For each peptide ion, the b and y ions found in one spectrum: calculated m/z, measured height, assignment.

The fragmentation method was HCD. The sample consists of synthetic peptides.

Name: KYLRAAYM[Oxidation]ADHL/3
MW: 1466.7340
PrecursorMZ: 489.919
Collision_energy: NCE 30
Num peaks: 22
132.102 120 y1
269.161 360 y2
281.179 20 b4 2+
292.166 40 b2
301.634 10 y5 2+
316.698 10 b5 2+
352.216 40 b6 2+
383.165 30 y6 2+
384.188 50 y3
433.748 50 b7 2+
455.225 100 y4
507.266 40 b8 2+
532.253 70 y9 2+
542.784 20 b9 2+
588.795 470 y10 2+
600.298 150 b10 2+
602.260 60 y5
668.827 80 b11 2+
670.327 999 y11 2+
703.425 20 b6
765.324 30 y6
866.488 10 b7

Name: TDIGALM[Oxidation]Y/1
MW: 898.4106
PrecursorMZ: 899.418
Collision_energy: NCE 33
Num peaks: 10
182.081 57 y1
217.082 128 b2
329.117 999 y2
330.166 114 b3
387.187 200 b4
442.201 414 y3
458.225 742 b5
571.309 285 b6
683.343 71 y6
718.344 214 b7

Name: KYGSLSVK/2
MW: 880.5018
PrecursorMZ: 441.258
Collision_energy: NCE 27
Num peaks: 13
147.113 377 y1
246.181 102 y2
292.166 61 b2
333.213 112 y3
377.211 10 y7 2+
436.219 20 b4
446.297 31 y4
533.329 41 y5
549.303 41 b5
590.351 642 y6
636.335 122 b6
735.404 204 b7
753.414 999 y7

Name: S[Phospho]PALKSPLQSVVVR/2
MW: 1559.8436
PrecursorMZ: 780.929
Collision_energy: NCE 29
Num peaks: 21
175.119 60 y1
265.058 50 b2
274.187 20 y2
336.096 190 b3
373.256 30 y3
449.180 90 b4
492.795 20 y9 2+
556.843 160 y10 2+
559.356 30 y5
577.275 20 b5
613.385 330 y11 2+
648.904 310 y12 2+
664.307 50 b6
687.415 30 y6
697.430 999 y13 2+
800.499 20 y7
897.552 539 y8
984.584 769 y9
1112.679 350 y10
1225.763 250 y11
1296.800 20 y12

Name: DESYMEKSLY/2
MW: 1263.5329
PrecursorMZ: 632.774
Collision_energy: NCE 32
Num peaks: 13
182.081 999 y1
245.077 829 b2
295.165 70 y2
332.109 290 b3
495.172 80 b4
510.292 250 y4
639.335 250 y5
755.255 90 b6
770.375 420 y6
933.439 130 y7
970.382 290 b8
1020.471 200 y8
1083.466 50 b9

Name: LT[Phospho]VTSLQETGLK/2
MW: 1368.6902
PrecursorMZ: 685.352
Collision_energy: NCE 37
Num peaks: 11
147.113 290 y1
260.197 70 y2
295.105 80 b2
317.218 250 y3
418.266 539 y4
547.309 320 y5
675.367 420 y6
788.451 380 y7
875.483 659 y8
976.531 999 y9
1075.599 240 y10

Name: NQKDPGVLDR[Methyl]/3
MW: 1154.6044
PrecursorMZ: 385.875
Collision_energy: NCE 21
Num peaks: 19
189.135 90 y1
209.126 230 y3 2+
243.109 60 b2
243.619 20 b4 2+
258.661 70 y4 2+
304.162 240 y2
320.656 90 b6 2+
335.698 110 y6 2+
370.190 70 b7 2+
417.246 999 y3
457.259 240 y8 2+
486.231 100 b4
516.314 160 y4
521.288 40 y9 2+
573.336 90 y5
640.305 300 b6
670.388 90 y6
739.373 90 b7
785.415 30 y7

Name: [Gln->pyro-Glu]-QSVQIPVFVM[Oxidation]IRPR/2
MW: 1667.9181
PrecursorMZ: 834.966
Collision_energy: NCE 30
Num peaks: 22
175.119 50 y1
272.172 170 y2
298.140 200 b3
426.198 999 b4
428.273 40 y3
467.768 30 y7 2+
539.282 260 b5
541.357 30 y4
565.829 400 y9 2+
622.371 60 y10 2+
686.400 40 y11 2+
688.392 30 y5
699.384 20 b12 2+
735.404 30 b7
735.934 20 y12 2+
787.461 30 y6
882.472 10 b8
934.529 40 y7
1033.598 20 y8
1130.650 340 y9
1243.734 20 y10
1397.761 20 b12